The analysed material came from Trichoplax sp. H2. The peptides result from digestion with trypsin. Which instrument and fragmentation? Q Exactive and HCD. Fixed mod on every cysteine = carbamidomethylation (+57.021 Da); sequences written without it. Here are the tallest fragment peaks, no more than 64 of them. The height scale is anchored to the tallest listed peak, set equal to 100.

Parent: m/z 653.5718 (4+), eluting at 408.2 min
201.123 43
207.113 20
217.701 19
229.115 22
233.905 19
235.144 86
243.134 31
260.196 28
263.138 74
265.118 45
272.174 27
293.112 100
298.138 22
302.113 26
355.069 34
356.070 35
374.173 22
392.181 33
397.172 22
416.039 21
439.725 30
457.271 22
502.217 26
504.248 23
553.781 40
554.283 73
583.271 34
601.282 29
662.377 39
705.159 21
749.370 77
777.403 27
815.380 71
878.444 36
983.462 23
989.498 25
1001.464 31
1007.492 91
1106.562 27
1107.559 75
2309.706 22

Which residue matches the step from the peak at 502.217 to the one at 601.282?
The residue mass of valine (V) is 99.068, which matches the gap of 99.065.

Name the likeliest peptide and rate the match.
SPTDTVVDWIEYVVETDGAHHLK (prob. 99%)

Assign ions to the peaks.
{"201.123": "int. TV", "235.144": "int. YV-CO", "243.134": "int. IE", "260.196": "y2", "263.138": "int. YV", "265.118": "int. EY-CO", "293.112": "int. EY", "302.113": "int. DW", "374.173": "int. EYV-H2O", "392.181": "int. EYV", "439.725": "y8++", "502.217": "b5", "504.248": "y9++", "553.781": "y10++", "583.271": "b6-H2O", "601.282": "b6", "662.377": "y6", "749.370": "y13++", "777.403": "y7", "815.380": "b8", "878.444": "y8", "983.462": "b9-H2O", "989.498": "y9-H2O", "1001.464": "b9", "1007.492": "y9", "1106.562": "y10"}

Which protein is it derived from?
UDP-glucuronosyltransferase (TRIADDRAFT_54725, B3RST7, Trichoplax adhaerens), residues 441 to 463.

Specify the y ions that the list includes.
y2, y6, y7, y8, y9, y10 and y13.

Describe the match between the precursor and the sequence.
The calculated m/z comes out at 653.5723, for an error of -0.8 ppm.